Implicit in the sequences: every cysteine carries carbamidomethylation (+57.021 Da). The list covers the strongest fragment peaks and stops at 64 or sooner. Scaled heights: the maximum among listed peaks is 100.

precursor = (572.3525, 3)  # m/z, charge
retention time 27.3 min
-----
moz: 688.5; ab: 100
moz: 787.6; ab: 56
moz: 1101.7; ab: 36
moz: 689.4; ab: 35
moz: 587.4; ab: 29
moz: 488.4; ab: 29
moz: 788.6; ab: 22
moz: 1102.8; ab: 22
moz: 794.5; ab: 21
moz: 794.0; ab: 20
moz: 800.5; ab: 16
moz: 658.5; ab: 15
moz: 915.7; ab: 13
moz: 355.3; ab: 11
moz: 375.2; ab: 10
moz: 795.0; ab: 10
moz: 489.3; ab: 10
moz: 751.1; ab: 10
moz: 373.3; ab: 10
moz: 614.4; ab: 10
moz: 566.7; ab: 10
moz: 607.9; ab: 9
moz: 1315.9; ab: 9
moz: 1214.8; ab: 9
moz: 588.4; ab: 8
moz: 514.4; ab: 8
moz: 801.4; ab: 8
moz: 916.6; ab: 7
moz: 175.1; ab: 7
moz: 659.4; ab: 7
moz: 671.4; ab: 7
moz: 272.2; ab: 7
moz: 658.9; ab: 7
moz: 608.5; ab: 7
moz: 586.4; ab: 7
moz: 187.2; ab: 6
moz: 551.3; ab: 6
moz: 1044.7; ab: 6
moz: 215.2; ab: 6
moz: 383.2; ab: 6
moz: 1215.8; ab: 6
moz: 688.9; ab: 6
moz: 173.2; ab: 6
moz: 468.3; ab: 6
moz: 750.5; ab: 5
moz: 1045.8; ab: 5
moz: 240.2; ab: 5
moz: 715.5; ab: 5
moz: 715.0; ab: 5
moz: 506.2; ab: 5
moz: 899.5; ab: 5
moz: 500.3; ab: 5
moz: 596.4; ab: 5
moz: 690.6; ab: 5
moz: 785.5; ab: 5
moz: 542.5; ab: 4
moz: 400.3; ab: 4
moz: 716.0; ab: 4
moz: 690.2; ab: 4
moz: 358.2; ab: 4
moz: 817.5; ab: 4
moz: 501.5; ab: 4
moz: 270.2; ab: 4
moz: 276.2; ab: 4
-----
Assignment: KSAITIGEKVTVLVTR (0.99)
Mods: none | Chemical formula: C76H139N21O23 | Calculated monoisotopic mass: 1714.0353 Da | Explained intensity: 70% | Backbone bonds with an ion: 15 of 15 | Order taken from the database: none
Peak labels: {"175.1": "y(1)", "276.2": "y(2)", "375.2": "y(3)", "488.4": "y(4)", "587.4": "y(5)", "688.5": "y(6)", "787.6": "y(7)", "915.7": "y(8)", "1044.7": "y(9)", "1101.7": "y(10)", "551.3": "y(10)^2+", "1214.8": "y(11)", "607.9": "y(11)^2+", "1315.9": "y(12)", "658.5": "y(12)^2+", "715.0": "y(13)^2+", "750.5": "y(14)^2+", "794.0": "y(15)^2+", "400.3": "b(4)", "800.5": "b(8)", "542.5": "y(10)-H2O^2+", "270.2": "b(3)-NH3", "383.2": "b(4)-NH3", "596.4": "b(6)-H2O", "586.4": "a(6)", "614.4": "b(6) or b(12)^2+", "566.7": "parent-H2O^3+", "489.3": "y(4) M+1", "588.4": "y(5) M+1", "788.6": "y(7) M+1", "801.4": "b(8) M+1", "916.6": "y(8) M+1", "1045.8": "y(9) M+1", "1102.8": "y(10) M+1", "1215.8": "y(11) M+1"}

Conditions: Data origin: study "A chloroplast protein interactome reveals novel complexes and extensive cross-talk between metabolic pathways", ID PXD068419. The sample analysed here came from Chlamydomonas reinhardtii. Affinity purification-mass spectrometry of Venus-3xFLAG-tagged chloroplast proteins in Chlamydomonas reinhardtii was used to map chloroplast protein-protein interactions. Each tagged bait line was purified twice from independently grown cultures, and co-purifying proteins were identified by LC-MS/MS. Conditions of this sample: material: cells; genotype: expressing Venus-3xFLAG-tagged chloroplast protein; treatment: anti-FLAG affinity purification; medium: TP medium, air bubbling, 150 umol photons m-2 s-1 light; extract: FLAG pull-down eluate, in-gel tryptic digest. Protease for the digest: trypsin. Instrument = Orbitrap Fusion Lumos. Fragment masses are of low resolution, good to about 0.5 m/z.